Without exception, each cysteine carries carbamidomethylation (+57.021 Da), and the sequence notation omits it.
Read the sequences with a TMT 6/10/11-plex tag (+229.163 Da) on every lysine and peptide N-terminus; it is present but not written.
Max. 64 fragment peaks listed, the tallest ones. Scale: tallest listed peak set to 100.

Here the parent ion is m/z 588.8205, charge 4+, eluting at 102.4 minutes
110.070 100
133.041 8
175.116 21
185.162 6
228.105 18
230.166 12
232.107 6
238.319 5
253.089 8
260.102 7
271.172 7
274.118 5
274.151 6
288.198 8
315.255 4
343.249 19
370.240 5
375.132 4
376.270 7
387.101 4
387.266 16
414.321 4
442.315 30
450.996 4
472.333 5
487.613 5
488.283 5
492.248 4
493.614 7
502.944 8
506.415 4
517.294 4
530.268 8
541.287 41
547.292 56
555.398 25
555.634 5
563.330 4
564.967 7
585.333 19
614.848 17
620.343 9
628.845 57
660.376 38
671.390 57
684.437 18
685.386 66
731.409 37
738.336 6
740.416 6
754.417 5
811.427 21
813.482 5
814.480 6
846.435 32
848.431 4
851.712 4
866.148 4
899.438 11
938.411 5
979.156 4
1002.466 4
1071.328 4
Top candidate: LVIEEAERSIHDALCVIR (firm)
Precursor mass error: -13.0 ppm; Matched intensity: 76%; Cleavages seen: 15 of 17; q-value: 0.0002; Protein: T-complex protein 1 subunit delta (Cct4, P80315); Protein positions: 396-413
Identified fragments:
110.070 100 H immonium
133.041 8 C(cam) immonium
175.116 21 y(1)
185.162 6 ?
228.105 18 ?
230.166 12 cleaved tag
232.107 6 int(CV-CO)
238.319 5 ?
253.089 8 int(HD)
260.102 7 int(CV)
271.172 7 y(2)-NH3
274.118 5 int(LC)
274.151 6 y(4)^2+
288.198 8 y(2)
315.255 4 a(1)
343.249 19 b(1)
370.240 5 y(3)-NH3
375.132 4 ?
376.270 7 ?
387.101 4 ?
387.266 16 y(3)
414.321 4 a(2)
442.315 30 b(2)
450.996 4 ?
472.333 5 ?
487.613 5 ?
488.283 5 ?
492.248 4 y(8)^2+
493.614 7 ?
502.944 8 b(11)^3+
506.415 4 ?
517.294 4 ?
530.268 8 y(4)-NH3
541.287 41 b(12)^3+
547.292 56 y(4)
555.398 25 b(3)
555.634 5 ?
563.330 4 ?
564.967 7 b(13)^3+
585.333 19 b(8)^2+
614.848 17 ?
620.343 9 ?
628.845 57 b(9)^2+
660.376 38 y(5)
671.390 57 ?
684.437 18 b(4)
685.386 66 b(10)^2+
731.409 37 y(6)
738.336 6 ?
740.416 6 ?
754.417 5 ?
811.427 21 b(12)^2+
813.482 5 b(5)
814.480 6 ?
846.435 32 y(7)
848.431 4 ?
851.712 4 ?
866.148 4 ?
899.438 11 y(15)^2+
938.411 5 ?
979.156 4 ?
1002.466 4 ?
1071.328 4 ?

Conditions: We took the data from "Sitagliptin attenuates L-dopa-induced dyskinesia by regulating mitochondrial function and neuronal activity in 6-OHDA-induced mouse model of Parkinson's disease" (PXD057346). Origin (species): Mus musculus. Sample conditions: run type: fraction series; material: striatum; mixed conditions: vehicle + L-dopa and sitagliptin + L-dopa; fraction: fraction 11. Proteins were cut into peptides with trypsin. Instrument: Orbitrap Exploris 240 (fragmentation by HCD).